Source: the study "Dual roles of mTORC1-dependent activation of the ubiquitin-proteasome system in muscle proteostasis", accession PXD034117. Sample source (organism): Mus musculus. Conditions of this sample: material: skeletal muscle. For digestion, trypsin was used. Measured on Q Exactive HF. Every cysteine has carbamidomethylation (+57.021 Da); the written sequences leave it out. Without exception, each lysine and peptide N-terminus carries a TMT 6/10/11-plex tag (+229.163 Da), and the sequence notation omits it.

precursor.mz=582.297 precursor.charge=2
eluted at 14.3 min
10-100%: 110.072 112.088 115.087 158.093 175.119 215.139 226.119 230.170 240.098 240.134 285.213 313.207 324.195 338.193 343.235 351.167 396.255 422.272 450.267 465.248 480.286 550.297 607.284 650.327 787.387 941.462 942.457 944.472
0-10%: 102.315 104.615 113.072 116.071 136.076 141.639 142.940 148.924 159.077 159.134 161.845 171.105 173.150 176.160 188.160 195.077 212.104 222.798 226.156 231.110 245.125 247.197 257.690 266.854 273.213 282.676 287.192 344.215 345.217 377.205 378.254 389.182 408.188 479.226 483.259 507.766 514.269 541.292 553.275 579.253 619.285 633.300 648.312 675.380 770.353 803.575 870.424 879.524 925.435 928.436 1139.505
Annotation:
mz,ion
550.297,p-64^2+
450.267,b2-64
230.170,tag ion
175.119,y1
650.327,y5
110.072,imm(H)
787.387,y6
158.093,y1-17
112.088,imm(R-17)
633.300,y5-17
377.205,b1
136.076,imm(Y)
675.380,b4-64
389.182,internal PQY
245.125,y2-17
408.188,y3-17
770.353,y6-17
514.269,b2
553.275,y4
Candidate peptides:
- M[Oxidation]HPQYSR (prob. 0.95)
Modified residues: oxidation on M1 | Matched intensity: 40% | Bond coverage: 4 of 6 | Protein's organism: Mus musculus